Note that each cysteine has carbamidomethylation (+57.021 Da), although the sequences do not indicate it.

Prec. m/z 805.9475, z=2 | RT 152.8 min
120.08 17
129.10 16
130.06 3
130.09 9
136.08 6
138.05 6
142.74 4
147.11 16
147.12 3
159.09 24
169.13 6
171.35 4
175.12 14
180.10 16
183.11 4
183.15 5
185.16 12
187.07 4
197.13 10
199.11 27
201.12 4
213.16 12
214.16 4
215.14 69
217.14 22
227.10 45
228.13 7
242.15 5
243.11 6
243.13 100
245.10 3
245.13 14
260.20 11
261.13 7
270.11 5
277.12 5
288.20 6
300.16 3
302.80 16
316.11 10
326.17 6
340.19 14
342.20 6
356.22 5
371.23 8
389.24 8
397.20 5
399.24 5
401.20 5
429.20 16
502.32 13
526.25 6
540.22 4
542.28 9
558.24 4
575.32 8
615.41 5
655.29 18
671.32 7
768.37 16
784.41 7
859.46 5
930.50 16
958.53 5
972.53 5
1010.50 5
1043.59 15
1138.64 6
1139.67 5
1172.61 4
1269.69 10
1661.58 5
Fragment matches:
y1 147.11
y2 260.20
y3 389.24
y4 502.32
y5 615.41
y8 930.50
y9 1043.59
y11 1269.69
b2 243.13
b3 342.20
y1-H2O 129.10
y1-NH3 130.09
y3-H2O 371.23
a2 215.14
int(GEE) 316.11
int(EVP) 326.17
int(PEI) 340.19
int(EII) 356.22
int(PEIG) 397.20
int(EIGE) 429.20
int(PEIGE) 526.25
int(PEIGEE) 655.29
Proposed peptides:
1. IEVPEIGEEIIEIK - 99%
Mods: none
Elemental formula: C73H123N15O25
Cleavages seen: 9 of 13
Neutral mass: 1609.880 Da

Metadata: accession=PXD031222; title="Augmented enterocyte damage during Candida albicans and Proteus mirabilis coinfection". Organisms in this study: Candida albicans and Proteus mirabilis HI4320. The protease here was trypsin. Data were collected on Q Exactive HF.